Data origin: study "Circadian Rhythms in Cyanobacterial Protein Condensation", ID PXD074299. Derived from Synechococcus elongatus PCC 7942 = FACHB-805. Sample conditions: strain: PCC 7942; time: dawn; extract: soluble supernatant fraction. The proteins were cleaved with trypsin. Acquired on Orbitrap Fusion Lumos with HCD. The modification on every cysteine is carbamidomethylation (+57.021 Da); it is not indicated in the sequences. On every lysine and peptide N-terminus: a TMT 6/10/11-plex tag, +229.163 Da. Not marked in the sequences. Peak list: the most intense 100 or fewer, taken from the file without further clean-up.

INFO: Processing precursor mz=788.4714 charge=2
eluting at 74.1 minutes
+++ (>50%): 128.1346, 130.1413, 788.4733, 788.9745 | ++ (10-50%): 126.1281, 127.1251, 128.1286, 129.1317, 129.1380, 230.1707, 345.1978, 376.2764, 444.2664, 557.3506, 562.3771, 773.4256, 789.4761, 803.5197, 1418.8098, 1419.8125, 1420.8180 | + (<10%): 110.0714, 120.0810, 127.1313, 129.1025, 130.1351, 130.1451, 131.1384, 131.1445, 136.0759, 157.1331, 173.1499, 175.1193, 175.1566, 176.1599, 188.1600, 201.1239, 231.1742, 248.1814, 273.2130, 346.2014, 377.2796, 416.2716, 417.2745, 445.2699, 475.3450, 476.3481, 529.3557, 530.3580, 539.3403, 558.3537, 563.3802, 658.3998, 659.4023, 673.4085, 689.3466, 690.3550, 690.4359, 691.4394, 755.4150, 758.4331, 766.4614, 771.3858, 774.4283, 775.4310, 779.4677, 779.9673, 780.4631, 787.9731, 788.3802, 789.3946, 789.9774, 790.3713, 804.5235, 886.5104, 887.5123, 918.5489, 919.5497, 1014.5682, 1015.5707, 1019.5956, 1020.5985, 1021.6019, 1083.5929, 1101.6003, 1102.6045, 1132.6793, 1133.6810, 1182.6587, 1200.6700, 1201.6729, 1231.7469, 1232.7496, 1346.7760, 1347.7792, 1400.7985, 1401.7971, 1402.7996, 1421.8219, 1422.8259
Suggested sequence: DVITDIQSVK
Reliability: 99%
Other candidates: -
Mods: only the fixed ones; Formula: C64[13C]8H124N14[15N]2O22; Calculated monoisotopic mass: 1574.9285 Da; Intensity explained: 88%; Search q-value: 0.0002; Measured neutral mass: 1574.928 Da
Annotation: 788.4733 precursor++, 128.1346 reporter, 130.1413 reporter, 788.9745 precursor++ isotope, 128.1286 reporter, 789.4761 precursor++ 2nd isotope, 230.1707 cleaved tag, 773.4256 b5+, 345.1978 b1+, 129.1380 reporter, 376.2764 y1+, 444.2664 b2+, 557.3506 b3+, 129.1317 reporter, 126.1281 reporter, 562.3771 y3+, 803.5197 y5+, 127.1251 reporter, 416.2716 a2+, 789.9774 precursor++ 3rd isotope, 1019.5956 y7+, 774.4283 b5+ isotope, 690.4359 y4+, 131.1384 reporter, 475.3450 y2+, 886.5104 b6+, 1132.6793 y8+, 1014.5682 b7+, 658.3998 b4+, 918.5489 y6+, 1020.5985 y7+ isotope, 804.5235 y5+ isotope, 558.3537 b3+ isotope, 779.9673 precursor-NH3++, 1101.6003 b8+, 445.2699 b2+ isotope, 127.1313 reporter, 779.4677 precursor-H2O++, 377.2796 y1+ isotope, 131.1445 reporter, 346.2014 b1+ isotope, 529.3557 a3+, 1133.6810 y8+ isotope, 691.4394 y4+ isotope, 231.1742 cleaved tag isotope, 130.1351 reporter, 887.5123 b6+ isotope, 563.3802 y3+ isotope, 1231.7469 y9+, 1015.5707 b7+ isotope, 780.4631 precursor-NH3++ isotope, 919.5497 y6+ isotope, 1102.6045 b8+ isotope, 1182.6587 b9-H2O+, 775.4310 b5+ 2nd isotope, 1200.6700 b9+, 417.2745 a2+ isotope, 539.3403 b3-H2O+, 1083.5929 b8-H2O+, 1232.7496 y9+ isotope, 673.4085 y4-NH3+, 1021.6019 y7+ 2nd isotope, 476.3481 y2+ isotope, 755.4150 b5-H2O+, 130.1451 reporter, 530.3580 a3+ isotope, 1201.6729 b9+ isotope, 659.4023 b4+ isotope